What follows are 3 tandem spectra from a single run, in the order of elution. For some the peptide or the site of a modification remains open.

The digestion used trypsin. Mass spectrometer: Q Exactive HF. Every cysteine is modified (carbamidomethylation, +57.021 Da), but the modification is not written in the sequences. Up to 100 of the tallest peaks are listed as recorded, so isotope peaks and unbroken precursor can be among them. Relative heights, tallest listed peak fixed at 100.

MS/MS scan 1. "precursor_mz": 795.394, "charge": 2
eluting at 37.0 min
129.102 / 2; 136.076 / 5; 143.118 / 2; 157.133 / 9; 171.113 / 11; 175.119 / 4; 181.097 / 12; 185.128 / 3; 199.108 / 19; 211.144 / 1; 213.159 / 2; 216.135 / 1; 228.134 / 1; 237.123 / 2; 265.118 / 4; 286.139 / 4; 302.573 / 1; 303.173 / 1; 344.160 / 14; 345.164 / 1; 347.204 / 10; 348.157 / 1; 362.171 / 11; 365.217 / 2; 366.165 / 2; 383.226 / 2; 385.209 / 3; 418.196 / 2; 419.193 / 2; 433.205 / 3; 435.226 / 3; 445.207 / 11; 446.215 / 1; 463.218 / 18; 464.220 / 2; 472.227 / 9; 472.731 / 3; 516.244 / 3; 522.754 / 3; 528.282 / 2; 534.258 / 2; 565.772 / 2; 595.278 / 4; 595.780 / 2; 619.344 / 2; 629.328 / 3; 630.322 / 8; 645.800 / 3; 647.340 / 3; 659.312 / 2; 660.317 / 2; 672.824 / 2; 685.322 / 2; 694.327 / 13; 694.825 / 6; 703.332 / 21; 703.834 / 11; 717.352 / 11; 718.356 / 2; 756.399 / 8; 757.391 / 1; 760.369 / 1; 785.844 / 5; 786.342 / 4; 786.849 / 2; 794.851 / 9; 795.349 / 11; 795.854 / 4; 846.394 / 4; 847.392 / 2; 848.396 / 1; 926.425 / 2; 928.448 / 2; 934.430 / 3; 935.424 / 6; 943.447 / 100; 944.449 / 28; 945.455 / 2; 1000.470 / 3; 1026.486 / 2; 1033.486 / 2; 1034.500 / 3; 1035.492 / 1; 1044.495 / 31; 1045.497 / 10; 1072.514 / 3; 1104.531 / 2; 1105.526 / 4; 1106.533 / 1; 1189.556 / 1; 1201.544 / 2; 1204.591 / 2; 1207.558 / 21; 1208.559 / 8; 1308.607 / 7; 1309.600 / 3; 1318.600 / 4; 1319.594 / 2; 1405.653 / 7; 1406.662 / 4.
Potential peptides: no peptide assigned

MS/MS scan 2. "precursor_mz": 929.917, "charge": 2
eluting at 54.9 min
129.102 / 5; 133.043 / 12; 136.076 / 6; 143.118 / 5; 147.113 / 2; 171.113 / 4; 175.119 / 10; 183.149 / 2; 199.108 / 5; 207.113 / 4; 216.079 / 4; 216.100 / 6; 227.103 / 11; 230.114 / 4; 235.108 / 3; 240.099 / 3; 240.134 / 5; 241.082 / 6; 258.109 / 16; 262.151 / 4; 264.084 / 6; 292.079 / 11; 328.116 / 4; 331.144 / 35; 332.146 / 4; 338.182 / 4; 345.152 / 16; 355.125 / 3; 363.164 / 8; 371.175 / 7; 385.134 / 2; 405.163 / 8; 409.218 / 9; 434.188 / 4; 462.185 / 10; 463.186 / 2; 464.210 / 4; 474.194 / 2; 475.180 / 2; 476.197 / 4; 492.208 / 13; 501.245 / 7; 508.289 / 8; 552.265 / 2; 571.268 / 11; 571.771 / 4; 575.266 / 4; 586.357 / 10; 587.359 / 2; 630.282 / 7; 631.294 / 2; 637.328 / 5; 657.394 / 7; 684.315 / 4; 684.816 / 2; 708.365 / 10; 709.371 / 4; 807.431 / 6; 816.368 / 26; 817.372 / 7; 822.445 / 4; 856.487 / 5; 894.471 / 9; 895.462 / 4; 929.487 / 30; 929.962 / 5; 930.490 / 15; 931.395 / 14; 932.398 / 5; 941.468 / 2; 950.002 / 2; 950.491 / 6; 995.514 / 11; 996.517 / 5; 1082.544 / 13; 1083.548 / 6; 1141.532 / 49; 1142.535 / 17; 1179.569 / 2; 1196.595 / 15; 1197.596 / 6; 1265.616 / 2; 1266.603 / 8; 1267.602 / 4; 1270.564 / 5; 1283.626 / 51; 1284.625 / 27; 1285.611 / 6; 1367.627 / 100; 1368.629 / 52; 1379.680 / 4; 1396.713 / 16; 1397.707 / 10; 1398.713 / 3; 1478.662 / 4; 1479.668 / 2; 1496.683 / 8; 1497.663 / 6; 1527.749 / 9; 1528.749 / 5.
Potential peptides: no reliable match

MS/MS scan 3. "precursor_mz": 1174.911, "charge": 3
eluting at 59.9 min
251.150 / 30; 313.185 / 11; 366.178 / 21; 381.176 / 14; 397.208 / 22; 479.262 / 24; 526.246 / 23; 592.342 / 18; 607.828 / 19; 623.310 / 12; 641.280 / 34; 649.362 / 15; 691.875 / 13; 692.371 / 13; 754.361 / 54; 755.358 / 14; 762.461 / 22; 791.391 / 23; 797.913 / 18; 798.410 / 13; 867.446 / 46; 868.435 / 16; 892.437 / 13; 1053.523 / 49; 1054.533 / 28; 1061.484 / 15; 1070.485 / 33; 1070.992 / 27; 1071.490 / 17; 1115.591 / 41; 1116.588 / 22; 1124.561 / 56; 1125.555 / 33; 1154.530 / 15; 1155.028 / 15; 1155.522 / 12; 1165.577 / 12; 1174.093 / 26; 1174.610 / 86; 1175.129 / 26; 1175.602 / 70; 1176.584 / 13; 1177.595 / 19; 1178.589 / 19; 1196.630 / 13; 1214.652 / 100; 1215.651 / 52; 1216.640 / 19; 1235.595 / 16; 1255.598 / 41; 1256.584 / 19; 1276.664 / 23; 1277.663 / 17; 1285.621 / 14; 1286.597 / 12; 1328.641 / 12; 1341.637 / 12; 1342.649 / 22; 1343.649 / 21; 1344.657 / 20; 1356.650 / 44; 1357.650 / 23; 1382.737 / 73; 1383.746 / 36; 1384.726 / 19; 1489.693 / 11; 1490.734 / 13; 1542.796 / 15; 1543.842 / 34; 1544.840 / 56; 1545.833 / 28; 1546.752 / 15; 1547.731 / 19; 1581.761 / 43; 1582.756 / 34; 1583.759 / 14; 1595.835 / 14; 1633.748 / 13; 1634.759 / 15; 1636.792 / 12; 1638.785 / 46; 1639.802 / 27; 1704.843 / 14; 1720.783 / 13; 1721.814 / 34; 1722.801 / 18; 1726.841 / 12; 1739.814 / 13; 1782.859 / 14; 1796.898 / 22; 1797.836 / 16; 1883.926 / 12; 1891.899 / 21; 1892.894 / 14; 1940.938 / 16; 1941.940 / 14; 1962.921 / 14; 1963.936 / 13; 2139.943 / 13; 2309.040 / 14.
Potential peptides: {"IHDLIGIHTDVPAPDMGTGPQTMAWILDEYSK via the M+1 peak": "very strong, 99%"}
Marked peaks:
b2	251.150
b3	366.178
internal-PAPD	381.176
y3	397.208
b4	479.262
y4	526.246
b5	592.342
b11^2+	607.828
y5	641.280
b6	649.362
b13^2+	691.875
b13^2+ 13C	692.371
y6	754.361
y6 13C	755.358
y13^2+	791.391
b15^2+	797.913
b15^2+ 13C	798.410
y7	867.446
y8	1053.523
y8 13C	1054.533
y19-H2O^2+	1061.484
y19^2+	1070.485
y19^2+ 13C	1070.992
y19^2+ 13C2	1071.490
b10	1115.591
b10 13C	1116.588
y9	1124.561
y9 13C	1125.555
y21^2+	1154.530
y21^2+ 13C	1155.028
y21^2+ 13C2	1155.522
b11-H2O	1196.630
b11	1214.652
b11 13C	1215.651
y10	1255.598
y11	1356.650
y11 13C	1357.650
b13	1382.737
b13 13C	1383.746
y13	1581.761
y13 13C	1582.756
y13 13C2	1583.759
y14	1638.785
y14 13C	1639.802
y15-H2O	1721.814
y15	1739.814
b17	1782.859
b18	1883.926
b19	1940.938
b19 13C	1941.940
y19	2139.943